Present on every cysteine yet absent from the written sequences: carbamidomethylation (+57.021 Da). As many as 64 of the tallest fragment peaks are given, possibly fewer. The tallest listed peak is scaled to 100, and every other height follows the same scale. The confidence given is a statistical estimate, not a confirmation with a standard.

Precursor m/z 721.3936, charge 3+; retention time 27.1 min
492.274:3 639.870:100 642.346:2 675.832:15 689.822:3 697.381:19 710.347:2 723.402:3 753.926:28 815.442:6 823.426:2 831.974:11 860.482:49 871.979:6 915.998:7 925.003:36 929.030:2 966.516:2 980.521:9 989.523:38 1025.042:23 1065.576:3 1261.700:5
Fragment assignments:
y8++ 492.274
y11++ 639.870
y12++ 697.381
y13++ 753.926
y14++ 831.974
y15++ 860.482
y16-H2O++ 915.998
y16++ 925.003
y8-NH3 966.516
y17-H2O++ 980.521
y17++ 989.523
y18++ 1025.042
y9-NH3 1065.576
y11-NH3 1261.700
Peptide matches:
  LAEEGK(+27.99)LDPVVGRQPQIER, probability 90%
Calculated monoisotopic mass: 2161.1491 Da; Explained intensity: 89%; Bond coverage: 9 of 18; Precursor neutral mass: 2161.159 Da

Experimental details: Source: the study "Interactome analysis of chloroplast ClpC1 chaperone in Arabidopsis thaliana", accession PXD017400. The origin of the sample is Arabidopsis thaliana. The sample: material: rosette leaf, StrepTactin affinity eluate. enzyme=trypsin. Spectra were acquired on Q Exactive.